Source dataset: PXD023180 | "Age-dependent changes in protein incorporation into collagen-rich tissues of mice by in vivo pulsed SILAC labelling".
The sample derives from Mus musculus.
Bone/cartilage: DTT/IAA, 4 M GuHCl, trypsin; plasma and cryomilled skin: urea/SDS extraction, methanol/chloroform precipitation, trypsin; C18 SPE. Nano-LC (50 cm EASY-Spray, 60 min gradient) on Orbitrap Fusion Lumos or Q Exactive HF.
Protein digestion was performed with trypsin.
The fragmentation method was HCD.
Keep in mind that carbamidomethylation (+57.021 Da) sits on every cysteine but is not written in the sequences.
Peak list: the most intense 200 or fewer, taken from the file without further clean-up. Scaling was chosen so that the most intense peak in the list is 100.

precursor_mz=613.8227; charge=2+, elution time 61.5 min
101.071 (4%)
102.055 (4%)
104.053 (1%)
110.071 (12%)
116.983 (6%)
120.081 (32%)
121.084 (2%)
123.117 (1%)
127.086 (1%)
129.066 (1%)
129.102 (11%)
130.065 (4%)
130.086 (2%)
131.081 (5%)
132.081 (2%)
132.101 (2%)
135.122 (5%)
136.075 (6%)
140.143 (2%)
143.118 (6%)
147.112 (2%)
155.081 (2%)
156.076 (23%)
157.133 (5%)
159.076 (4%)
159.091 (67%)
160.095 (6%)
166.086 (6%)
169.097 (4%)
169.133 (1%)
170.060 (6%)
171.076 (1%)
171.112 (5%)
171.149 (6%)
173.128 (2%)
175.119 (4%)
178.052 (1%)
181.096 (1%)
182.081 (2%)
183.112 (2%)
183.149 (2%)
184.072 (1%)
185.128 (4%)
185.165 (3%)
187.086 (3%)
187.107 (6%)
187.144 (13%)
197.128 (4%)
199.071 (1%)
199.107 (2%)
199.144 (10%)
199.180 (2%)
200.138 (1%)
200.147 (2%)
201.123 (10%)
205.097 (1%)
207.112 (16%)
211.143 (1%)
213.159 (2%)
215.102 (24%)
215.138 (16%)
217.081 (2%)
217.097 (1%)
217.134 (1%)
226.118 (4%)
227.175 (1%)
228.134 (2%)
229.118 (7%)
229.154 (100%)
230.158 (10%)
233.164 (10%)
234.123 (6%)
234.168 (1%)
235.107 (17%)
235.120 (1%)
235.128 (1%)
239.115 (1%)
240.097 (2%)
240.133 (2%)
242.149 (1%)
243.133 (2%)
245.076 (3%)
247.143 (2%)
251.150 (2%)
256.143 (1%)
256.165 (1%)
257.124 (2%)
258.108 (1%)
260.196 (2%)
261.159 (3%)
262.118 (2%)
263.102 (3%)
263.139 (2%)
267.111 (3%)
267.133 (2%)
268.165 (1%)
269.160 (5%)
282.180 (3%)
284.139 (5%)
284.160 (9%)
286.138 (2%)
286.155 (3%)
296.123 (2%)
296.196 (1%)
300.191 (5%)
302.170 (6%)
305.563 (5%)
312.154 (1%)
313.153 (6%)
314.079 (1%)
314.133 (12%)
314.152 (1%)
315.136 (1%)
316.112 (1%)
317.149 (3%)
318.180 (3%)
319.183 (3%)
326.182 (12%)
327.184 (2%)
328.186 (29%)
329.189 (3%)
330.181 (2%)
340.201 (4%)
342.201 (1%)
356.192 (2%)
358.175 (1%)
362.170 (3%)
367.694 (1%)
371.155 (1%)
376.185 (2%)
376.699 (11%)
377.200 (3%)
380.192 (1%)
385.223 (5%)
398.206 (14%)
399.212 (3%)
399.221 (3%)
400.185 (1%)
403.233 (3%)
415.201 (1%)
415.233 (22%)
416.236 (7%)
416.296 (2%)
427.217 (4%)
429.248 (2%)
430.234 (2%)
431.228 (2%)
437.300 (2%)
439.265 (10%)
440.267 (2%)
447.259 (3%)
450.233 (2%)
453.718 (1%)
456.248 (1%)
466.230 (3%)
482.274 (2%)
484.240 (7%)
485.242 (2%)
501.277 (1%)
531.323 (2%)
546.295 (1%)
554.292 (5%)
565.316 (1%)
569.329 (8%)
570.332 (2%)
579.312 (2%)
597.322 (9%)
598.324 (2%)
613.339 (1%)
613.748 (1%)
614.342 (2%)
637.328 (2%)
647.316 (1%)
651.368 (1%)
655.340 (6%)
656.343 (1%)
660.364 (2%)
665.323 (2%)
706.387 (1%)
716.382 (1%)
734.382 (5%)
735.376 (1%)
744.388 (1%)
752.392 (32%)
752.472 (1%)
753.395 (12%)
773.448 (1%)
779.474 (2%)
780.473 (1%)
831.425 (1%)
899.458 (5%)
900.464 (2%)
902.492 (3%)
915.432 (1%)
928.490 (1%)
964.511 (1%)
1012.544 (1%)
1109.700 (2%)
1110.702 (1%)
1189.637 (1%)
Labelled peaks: imm. H (110.07) | imm. F (120.08) | imm. F 13C (121.08) | y1+ (156.08) | a2+ (187.11) | b2+ (215.10) | y2-H2O+ (251.15) | y2+ (269.16) | int DIG (286.14) | int PTD-H2O (296.12) | a3+ (300.19) | int PTD (314.13) | int PTD 13C (315.14) | y3+ (326.18) | y3+ 13C (327.18) | b3+ (328.19) | b3+ 13C (329.19) | y7-H2O++ (367.69) | int DLF (376.19) | y7++ (376.70) | y7++ 13C (377.20) | int DIGL (399.22) | int PTDI (427.22) | y4+ (439.27) | y4+ 13C (440.27) | y8++ (450.23) | int PTDIG (484.24) | int PTDIG 13C (485.24) | y5+ (554.29) | int PTDIGL (597.32) | int PTDIGL 13C (598.32) | y6-H2O+ (637.33) | y6+ (655.34) | y6+ 13C (656.34) | y7-H2O+ (734.38) | y7+ (752.39) | y7+ 13C (753.40) | y8+ (899.46) | y8+ 13C (900.46) | y9+ (1012.54)
Best match: VDLFPTDIGLH
Confidence in the match: 99%
Close rivals: -
Theoretical neutral mass: 1225.6343 Da
Matched intensity: 31%
Cleavages seen: 9 of 10
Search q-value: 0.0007
From protein: Protein-glutamine gamma-glutamyltransferase 2 (Tgm2, P21981)
Observed mass: 1225.631 Da